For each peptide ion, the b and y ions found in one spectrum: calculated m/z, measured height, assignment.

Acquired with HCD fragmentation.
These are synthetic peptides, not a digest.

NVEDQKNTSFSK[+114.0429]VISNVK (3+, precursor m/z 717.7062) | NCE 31
147.113: 22% (y1); 214.119: 46% (b2); 246.181: 10% (y2); 343.161: 5% (b3); 360.224: 11% (y3)
447.256: 50% (y4); 451.277: 7% (y7 2+); 458.188: 4% (b4); 465.220: 6% (b8 2+); 494.793: 15% (y8 2+)
560.340: 55% (y5); 568.327: 14% (y9 2+); 611.843: 4% (y10 2+); 659.409: 57% (y6); 714.342: 4% (b6)
719.388: 8% (y12 2+); 783.436: 21% (y13 2+); 847.465: 18% (y14 2+); 896.447: 17% (b15 2+); 901.547: 16% (y7)
904.979: 31% (y15 2+); 929.432: 5% (b8); 953.469: 6% (b16 2+); 969.500: 100% (y16 2+); 988.579: 36% (y8)
1016.464: 8% (b9); 1019.034: 6% (y17 2+); 1135.647: 20% (y9); 1163.533: 5% (b10); 1222.679: 9% (y10)
1323.727: 6% (y11); 1437.770: 8% (y12)

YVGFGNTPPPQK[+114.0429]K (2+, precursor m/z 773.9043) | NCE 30
147.113: 5% (y1); 263.139: 13% (b2); 320.160: 12% (b3); 389.251: 7% (y2); 404.737: 5% (y6 2+)
467.229: 2% (b4); 524.250: 2% (b5); 614.362: 14% (y4); 638.293: 3% (b6); 642.838: 9% (y11 2+)
711.415: 30% (y5); 739.341: 6% (b7); 808.468: 100% (y6); 909.515: 14% (y7); 1023.558: 7% (y8)
1080.580: 20% (y9); 1227.648: 4% (y10); 1284.670: 14% (y11)

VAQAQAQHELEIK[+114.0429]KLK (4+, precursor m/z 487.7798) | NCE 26
147.113: 4% (y1); 171.113: 39% (b2); 260.197: 4% (y2); 299.171: 6% (b3); 315.719: 2% (y4 2+)
370.208: 2% (b4); 372.261: 4% (y5 2+); 388.292: 3% (y3); 484.284: 4% (y11 3+); 493.324: 5% (y7 2+)
526.970: 7% (y12 3+); 550.649: 60% (y13 3+); 557.845: 2% (y8 2+); 569.304: 2% (b6); 593.336: 49% (y14 3+)
617.015: 100% (y15 3+); 626.375: 13% (y9 2+); 630.430: 6% (y4); 690.404: 8% (y10 2+); 725.922: 36% (y11 2+)
743.514: 3% (y5); 789.952: 25% (y12 2+); 825.470: 74% (y13 2+); 872.556: 4% (y6); 985.640: 3% (y7)

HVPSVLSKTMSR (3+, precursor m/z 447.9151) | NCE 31
175.119: 15% (y1); 237.135: 92% (b2); 262.151: 5% (y2); 311.671: 7% (y5 2+); 317.190: 1% (b6 2+)
355.187: 11% (y6 2+); 393.191: 13% (y3); 411.729: 8% (y7 2+); 421.219: 10% (b4); 461.263: 10% (y8 2+)
494.239: 62% (y4); 504.779: 14% (y9 2+); 520.288: 26% (b5); 553.305: 100% (y10 2+); 602.840: 11% (y11 2+)
622.334: 24% (y5); 633.372: 9% (b6); 709.366: 67% (y6); 720.404: 2% (b7); 822.450: 30% (y7)
921.519: 7% (y8); 1008.551: 11% (y9)

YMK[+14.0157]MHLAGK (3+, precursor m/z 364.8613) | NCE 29
147.113: 43% (y1); 194.631: 2% (y4 2+); 204.134: 100% (y2); 219.114: 52% (b3 2+); 263.161: 10% (y5 2+)
275.171: 95% (y3); 353.164: 30% (b5 2+); 388.255: 41% (y4); 399.736: 23% (y7 2+); 409.706: 14% (b6 2+)
437.222: 5% (b3); 445.225: 5% (b7 2+); 465.257: 63% (y8 2+); 525.314: 14% (y5); 568.262: 20% (b4)
656.355: 17% (y6); 705.321: 77% (b5); 798.465: 5% (y7)

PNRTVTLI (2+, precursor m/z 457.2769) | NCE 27
132.102: 46% (y1); 212.103: 8% (b2); 235.130: 2% (b4 2+); 245.186: 31% (y2); 284.664: 12% (b5 2+)
335.188: 51% (b6 2+); 346.234: 2% (y3); 368.204: 4% (b3); 391.730: 25% (b7 2+); 469.252: 7% (b4)
568.320: 35% (b5); 669.368: 100% (b6); 702.451: 5% (y6); 782.452: 84% (b7); 816.494: 16% (y7)

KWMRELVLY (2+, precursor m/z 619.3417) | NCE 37
182.081: 80% (y1); 295.165: 47% (y2); 301.665: 1% (b4 2+); 315.182: 4% (b2); 366.187: 17% (b5 2+)
422.729: 60% (b6 2+); 446.222: 3% (b3); 472.263: 34% (b7 2+); 528.805: 4% (b8 2+); 602.323: 16% (b4)
731.366: 28% (b5); 792.461: 8% (y6); 844.450: 87% (b6); 923.502: 45% (y7); 943.518: 100% (b7)
1056.602: 17% (b8); 1109.581: 57% (y8)

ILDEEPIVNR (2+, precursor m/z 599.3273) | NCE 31
175.119: 4% (y1); 227.175: 17% (b2); 289.162: 3% (y2); 299.687: 6% (y5 2+); 342.202: 10% (b3)
388.230: 6% (y3); 471.245: 3% (b4); 501.314: 2% (y4); 598.367: 82% (y5); 727.410: 21% (y6)
856.452: 26% (y7); 971.479: 100% (y8); 1084.563: 19% (y9)

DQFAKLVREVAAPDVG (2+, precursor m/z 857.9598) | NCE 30
175.108: 7% (y2); 244.093: 57% (b2); 290.135: 3% (y3); 387.187: 100% (y4); 391.161: 34% (b3)
458.225: 20% (y5); 462.198: 14% (b4); 544.298: 5% (b9 2+); 593.833: 10% (b10 2+); 629.351: 20% (b11 2+)
664.870: 33% (b12 2+); 703.377: 9% (b6); 713.396: 9% (b13 2+); 736.417: 3% (y14 2+); 770.910: 71% (b14 2+)
800.446: 6% (y15 2+); 802.446: 5% (b7); 820.444: 14% (b15 2+); 913.474: 12% (y9); 1012.542: 18% (y10)
1087.589: 4% (b9); 1125.626: 30% (y11); 1186.658: 16% (b10); 1253.721: 17% (y12); 1257.695: 25% (b11)
1324.758: 14% (y13); 1328.732: 78% (b12); 1471.827: 5% (y14); 1540.812: 6% (b14)

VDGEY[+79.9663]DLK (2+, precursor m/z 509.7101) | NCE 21
147.113: 5% (y1); 215.103: 53% (b2); 260.197: 30% (y2); 272.124: 3% (b3); 375.224: 2% (y3)
401.167: 4% (b4); 402.662: 11% (y6 2+); 460.176: 13% (y7 2+); 618.253: 14% (y4); 747.296: 5% (y5)
759.223: 21% (b6); 804.318: 100% (y6); 872.307: 1% (b7); 919.344: 65% (y7)

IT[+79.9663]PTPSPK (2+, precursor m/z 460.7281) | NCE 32
147.113: 7% (y1); 244.166: 39% (y2); 295.105: 29% (b2); 313.679: 13% (y6 2+); 331.198: 8% (y3)
428.250: 69% (y4); 529.298: 30% (y5); 626.351: 100% (y6); 807.365: 5% (y7)

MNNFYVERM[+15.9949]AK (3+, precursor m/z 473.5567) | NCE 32
147.113: 60% (y1); 218.150: 16% (y2); 246.091: 59% (b2); 261.147: 3% (y4 2+); 325.668: 8% (y5 2+)
360.134: 17% (b3); 365.185: 8% (y3); 375.202: 37% (y6 2+); 456.734: 77% (y7 2+); 507.202: 3% (b4)
521.286: 32% (y4); 530.268: 81% (y8 2+); 587.290: 71% (y9 2+); 644.311: 100% (y10 2+); 650.329: 57% (y5)
749.397: 84% (y6); 912.461: 77% (y7); 1059.529: 18% (y8)